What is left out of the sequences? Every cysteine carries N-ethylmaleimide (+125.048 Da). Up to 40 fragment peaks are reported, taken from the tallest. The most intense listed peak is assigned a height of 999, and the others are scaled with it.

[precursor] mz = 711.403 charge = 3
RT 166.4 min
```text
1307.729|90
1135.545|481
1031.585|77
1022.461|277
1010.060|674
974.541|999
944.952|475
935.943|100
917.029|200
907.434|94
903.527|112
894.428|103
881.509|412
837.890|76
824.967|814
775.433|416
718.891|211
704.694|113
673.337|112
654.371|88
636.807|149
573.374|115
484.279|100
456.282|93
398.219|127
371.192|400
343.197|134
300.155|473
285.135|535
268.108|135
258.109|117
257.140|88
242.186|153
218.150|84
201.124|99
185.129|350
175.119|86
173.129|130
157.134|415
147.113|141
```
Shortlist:
- IADAIVLEYLQSKDKNLAK: almost certain, 99%
PTMs: none; Chemical formula: C96H162N24O30; Calculated monoisotopic mass: 2131.1889 Da; Bond coverage: 13 of 18; Protein match: Nopp140, isoform E (Nopp140, M9PFZ1); Residues: 7-25; Protein's organism: Drosophila melanogaster; Order not fixed by the main ion series: Y9-L10, S12-D14, K15-L17
Assignments:
```text
1307.729|90 [y11]
1135.545|481 [?]
1031.585|77 [y9]
1022.461|277 [?]
1010.060|674 [y18(2+)]
974.541|999 [y17(2+)]
944.952|475 [?]
935.943|100 [?]
917.029|200 [y16(2+)]
907.434|94 [?]
903.527|112 [y8]
894.428|103 [?]
881.509|412 [y15(2+)]
837.890|76 [?]
824.967|814 [y14(2+)]
775.433|416 [y13(2+)]
718.891|211 [y12(2+)]
704.694|113 [?]
673.337|112 [?]
654.371|88 [y11(2+)]
636.807|149 [?]
573.374|115 [y5]
484.279|100 [b5]
456.282|93 [a5]
398.219|127 [?]
371.192|400 [b4]
343.197|134 [a4]
300.155|473 [b3]
285.135|535 [?]
268.108|135 [?]
258.109|117 [ADA internal]
257.140|88 [?]
242.186|153 [?]
218.150|84 [y2]
201.124|99 [y2-NH3]
185.129|350 [b2]
175.119|86 [?]
173.129|130 [?]
157.134|415 [a2]
147.113|141 [y1]
```

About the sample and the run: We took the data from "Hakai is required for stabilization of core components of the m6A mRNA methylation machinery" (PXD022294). Derived from Drosophila melanogaster. Peptides were produced with trypsin as the protease. These are HCD spectra acquired on Q Exactive Plus.